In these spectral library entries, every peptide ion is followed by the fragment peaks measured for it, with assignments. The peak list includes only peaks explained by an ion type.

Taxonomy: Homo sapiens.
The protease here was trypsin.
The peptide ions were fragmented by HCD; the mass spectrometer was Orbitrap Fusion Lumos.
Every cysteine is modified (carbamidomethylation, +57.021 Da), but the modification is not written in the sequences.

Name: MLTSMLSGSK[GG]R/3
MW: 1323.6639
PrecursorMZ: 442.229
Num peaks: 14
171.077 55 int(TS-H2O)
175.118 155 y1
189.087 69 int(TS)
217.136 617 a2
219.080 79 int(SM)
245.133 113 b2
302.117 151 int(TSM-H2O)
320.127 74 int(TSM)
415.199 91 b4-H2O
504.289 151 y3
561.309 416 y4
648.342 999 y5
761.426 383 y6
892.468 139 y7
Certainty: 99%

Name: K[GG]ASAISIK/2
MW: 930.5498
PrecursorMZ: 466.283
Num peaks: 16
129.102 506 y1-H2O
130.086 325 y1-NH3
147.112 594 y1
201.122 72 int(IS)
260.197 140 y2
286.189 94 a2
314.181 109 b2
329.223 53 y3-H2O
347.229 360 y3
359.194 102 int(SAIS)
460.313 71 y4
472.249 75 b4
531.350 83 y5
585.335 97 b5
618.383 999 y6
689.420 696 y7
Certainty: 99%

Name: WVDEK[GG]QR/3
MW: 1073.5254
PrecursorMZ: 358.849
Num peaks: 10
112.086 91 imm(R-NH3)
158.091 151 y1-NH3
159.091 739 imm(W)
175.118 999 y1
258.159 277 a2
286.151 323 b2
303.177 626 y2
545.307 97 y3
674.358 101 y4
789.384 208 y5
Certainty: 99%